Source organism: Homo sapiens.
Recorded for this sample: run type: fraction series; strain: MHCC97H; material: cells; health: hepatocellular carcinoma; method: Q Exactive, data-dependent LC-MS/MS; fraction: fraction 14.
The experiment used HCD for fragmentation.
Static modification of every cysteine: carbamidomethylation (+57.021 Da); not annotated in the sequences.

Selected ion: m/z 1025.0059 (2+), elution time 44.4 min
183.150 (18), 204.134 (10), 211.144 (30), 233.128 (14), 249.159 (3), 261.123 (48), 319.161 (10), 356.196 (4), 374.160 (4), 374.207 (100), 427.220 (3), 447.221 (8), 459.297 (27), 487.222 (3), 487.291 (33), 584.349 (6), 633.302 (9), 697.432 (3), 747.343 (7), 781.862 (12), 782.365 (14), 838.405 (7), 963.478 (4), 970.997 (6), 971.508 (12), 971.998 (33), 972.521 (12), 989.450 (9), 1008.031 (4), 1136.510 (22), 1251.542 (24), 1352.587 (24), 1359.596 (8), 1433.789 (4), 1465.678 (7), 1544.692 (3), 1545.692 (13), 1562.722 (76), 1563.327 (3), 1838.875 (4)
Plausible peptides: {"IPYLPITN(+0.98)FNQNWQDGK": "confident, 99%"}
Modifications: deamidation on N8 | Elemental formula: C95H137N23O28 | Calculated mass: 2048.0003 Da | Share of listed intensity explained: 85% | Protein: Filamin-B (FLNB, O75369) | Taxon: Homo sapiens | Neutral mass: 2047.997 Da | Order not fixed by the main ion series: I1-P2, N10-Q11, G16-K17
Fragment ions: 183.150 a2; 204.134 y2; 211.144 b2; 233.128 int(PY-CO); 261.123 int(PY); 319.161 y3; 356.196 b3-H2O; 374.207 b3; 427.220 int(PITN(+0.98)); 447.221 y4; 459.297 a4; 487.291 b4; 584.349 b5; 633.302 y5; 697.432 b6; 747.343 y6; 781.862 y13++; 782.365 y13++ 13C; 838.405 y14++; 989.450 y8; 1136.510 y9; 1251.542 y10; 1352.587 y11; 1465.678 y12; 1545.692 y13-NH3; 1562.722 y13; 1838.875 y15